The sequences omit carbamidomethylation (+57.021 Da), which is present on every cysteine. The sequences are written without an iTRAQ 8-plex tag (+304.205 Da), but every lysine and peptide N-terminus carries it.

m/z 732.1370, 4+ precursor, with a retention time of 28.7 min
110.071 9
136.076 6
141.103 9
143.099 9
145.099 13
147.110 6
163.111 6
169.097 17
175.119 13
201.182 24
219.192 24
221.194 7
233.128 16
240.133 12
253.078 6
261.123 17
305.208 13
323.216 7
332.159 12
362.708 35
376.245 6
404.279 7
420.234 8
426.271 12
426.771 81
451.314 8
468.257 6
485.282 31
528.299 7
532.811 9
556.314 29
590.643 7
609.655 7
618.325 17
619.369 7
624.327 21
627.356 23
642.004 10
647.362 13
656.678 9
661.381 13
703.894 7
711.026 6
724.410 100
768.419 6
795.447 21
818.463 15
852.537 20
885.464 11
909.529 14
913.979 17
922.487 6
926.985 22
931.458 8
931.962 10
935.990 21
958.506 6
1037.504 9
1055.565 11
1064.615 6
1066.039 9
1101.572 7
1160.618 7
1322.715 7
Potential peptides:
1. KDPDARDEYATPYAPAAPVNR (confidence 99%)
PTMs: only the fixed ones
Monoisotopic mass: 2924.5242 Da
Precursor mass error: -1.8 ppm
Matched intensity: 67%
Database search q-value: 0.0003
Source protein: Uncharacterized protein (C7M84_008627, A0A3R7MCN4)
Position in protein: 277-297
Species: Penaeus vannamei
Precursor neutral mass: 2924.519 Da
Annotation: imm Y 136.076, internal-AP-28 141.103, internal-AP 169.097, y1 175.119, internal-PY-28 233.128, internal-APA 240.133, internal-PY 261.123, internal-PYA 332.159, y7(2+) 362.708, b2(2+) 426.771, y4-17 468.257, y4 485.282, b4(2+) 532.811, y5 556.314, b10(3+) 590.643, b11(3+) 624.327, y6 627.356, b12(3+) 656.678, b7(2+) 703.894, b13(3+) 711.026, y7 724.410, b8(2+) 768.419, y8 795.447, b2 852.537, b10(2+) 885.464, b11-18(2+) 926.985, y17(2+) 931.458, y17(2+)+i 931.962, b11(2+) 935.990, y9 958.506, y19(2+) 1037.504, y10 1055.565, b4 1064.615, b13(2+) 1066.039, b14(2+) 1101.572

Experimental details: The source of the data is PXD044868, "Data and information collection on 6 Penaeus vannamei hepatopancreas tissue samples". The material is from Penaeus vannamei. Sample conditions: material: hepatopancreas; treatment: white spot syndrome virus infection; time: 12 h post infection. Peptides were produced with trypsin as the protease. Spectrometer: Q Exactive HF.